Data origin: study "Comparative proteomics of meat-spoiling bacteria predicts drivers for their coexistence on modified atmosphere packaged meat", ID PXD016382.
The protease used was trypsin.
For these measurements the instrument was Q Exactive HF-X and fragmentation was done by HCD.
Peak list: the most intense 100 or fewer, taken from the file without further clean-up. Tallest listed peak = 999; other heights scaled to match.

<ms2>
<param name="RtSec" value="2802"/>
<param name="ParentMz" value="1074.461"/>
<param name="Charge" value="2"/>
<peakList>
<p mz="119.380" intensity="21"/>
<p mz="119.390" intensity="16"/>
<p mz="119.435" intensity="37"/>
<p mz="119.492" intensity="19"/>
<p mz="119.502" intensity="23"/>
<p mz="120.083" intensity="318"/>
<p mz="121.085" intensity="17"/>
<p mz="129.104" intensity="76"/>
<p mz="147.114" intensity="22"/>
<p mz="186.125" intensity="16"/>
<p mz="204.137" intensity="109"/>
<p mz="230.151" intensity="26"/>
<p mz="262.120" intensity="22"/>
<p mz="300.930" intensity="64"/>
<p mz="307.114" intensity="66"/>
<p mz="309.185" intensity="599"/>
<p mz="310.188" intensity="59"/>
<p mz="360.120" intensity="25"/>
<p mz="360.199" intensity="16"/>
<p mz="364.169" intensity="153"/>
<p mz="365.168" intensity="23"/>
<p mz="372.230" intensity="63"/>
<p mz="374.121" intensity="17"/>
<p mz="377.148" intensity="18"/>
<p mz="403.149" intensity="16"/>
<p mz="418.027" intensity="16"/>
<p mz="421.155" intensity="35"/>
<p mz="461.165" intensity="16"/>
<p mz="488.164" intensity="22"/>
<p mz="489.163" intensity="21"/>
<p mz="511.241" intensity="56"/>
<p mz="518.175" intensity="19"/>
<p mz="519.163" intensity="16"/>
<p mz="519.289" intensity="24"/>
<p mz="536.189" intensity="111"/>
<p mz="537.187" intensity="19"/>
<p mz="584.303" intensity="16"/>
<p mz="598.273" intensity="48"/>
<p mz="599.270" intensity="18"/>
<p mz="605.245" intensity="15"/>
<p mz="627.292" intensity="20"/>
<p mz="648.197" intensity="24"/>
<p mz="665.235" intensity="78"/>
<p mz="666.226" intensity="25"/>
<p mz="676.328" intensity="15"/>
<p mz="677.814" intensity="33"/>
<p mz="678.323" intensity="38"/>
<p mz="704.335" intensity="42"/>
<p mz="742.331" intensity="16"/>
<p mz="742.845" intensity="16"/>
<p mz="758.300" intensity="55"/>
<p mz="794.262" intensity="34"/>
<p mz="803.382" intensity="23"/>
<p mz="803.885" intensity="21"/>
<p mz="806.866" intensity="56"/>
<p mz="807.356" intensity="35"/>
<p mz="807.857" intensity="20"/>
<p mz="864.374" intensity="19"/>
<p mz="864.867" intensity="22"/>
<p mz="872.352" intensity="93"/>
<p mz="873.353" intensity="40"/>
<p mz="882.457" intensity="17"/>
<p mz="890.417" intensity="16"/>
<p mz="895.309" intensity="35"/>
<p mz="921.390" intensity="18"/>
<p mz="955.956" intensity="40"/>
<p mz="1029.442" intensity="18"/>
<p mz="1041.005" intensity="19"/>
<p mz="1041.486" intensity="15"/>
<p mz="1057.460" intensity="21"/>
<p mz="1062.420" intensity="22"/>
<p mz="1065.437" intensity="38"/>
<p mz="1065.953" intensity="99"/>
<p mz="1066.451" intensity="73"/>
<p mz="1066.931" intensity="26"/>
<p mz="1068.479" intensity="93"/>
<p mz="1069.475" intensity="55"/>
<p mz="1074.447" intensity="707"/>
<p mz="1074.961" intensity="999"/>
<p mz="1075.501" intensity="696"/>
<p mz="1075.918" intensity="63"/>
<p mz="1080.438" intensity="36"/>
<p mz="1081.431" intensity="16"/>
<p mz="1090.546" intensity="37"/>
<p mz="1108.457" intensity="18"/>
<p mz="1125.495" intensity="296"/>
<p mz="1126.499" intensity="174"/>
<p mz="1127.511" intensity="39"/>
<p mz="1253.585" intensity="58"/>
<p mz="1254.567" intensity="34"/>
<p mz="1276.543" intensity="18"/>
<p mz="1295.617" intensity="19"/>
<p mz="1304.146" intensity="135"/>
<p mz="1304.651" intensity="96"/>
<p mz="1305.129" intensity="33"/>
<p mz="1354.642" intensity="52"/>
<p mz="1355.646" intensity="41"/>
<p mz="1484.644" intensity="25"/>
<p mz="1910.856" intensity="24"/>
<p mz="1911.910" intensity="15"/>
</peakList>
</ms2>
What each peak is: y1 = 147.114, y2 = 204.137, y3 = 364.169, y4 = 511.241, y5 = 598.273, y6 = 758.300, y7 = 872.352, y9 = 1068.479, y10 = 1125.495, y11 = 1253.585, y11 2+ = 627.292, y12 = 1354.642, y12 2+ = 677.814, y13 2+ = 742.331, y14 2+ = 806.866, y15 2+ = 864.374, y16 2+ = 921.390, b2 = 307.114, b3 = 421.155, b4 = 536.189, b5 = 665.235, b6 = 794.262, b7 = 895.309, b9 = 1080.438, b11 = 1276.543, y1-H2O = 129.104, y2-H2O = 186.125, y10-NH3 = 1108.457, b3-H2O = 403.149, b4-H2O = 518.175, b4-NH3 = 519.163, b5-NH3 = 648.197, b9-H2O = 1062.420, precursor-H2O 2+ = 1065.437, precursor-NH3 2+ = 1065.953, precursor 2+ = 1074.447, TK internal = 230.151, FN internal = 262.120, DEE internal = 374.121, FND internal = 377.148, NDEE internal = 488.164, imm F = 120.083, imm F M+1 = 121.085, b4 M+1 = 537.187, y7 M+1 = 873.353, precursor-NH3 2+ M+1 = 1066.451, y9 M+1 = 1069.475, y10 M+1 = 1126.499, y10 M+2 = 1127.511, y12 M+1 = 1355.646
Leading candidate: [+27.9949]-MFNDEETKGPVNC[+57.0215]SFC[+57.0215]GK
Confidence: moderate, 80%
Not ruled out: none found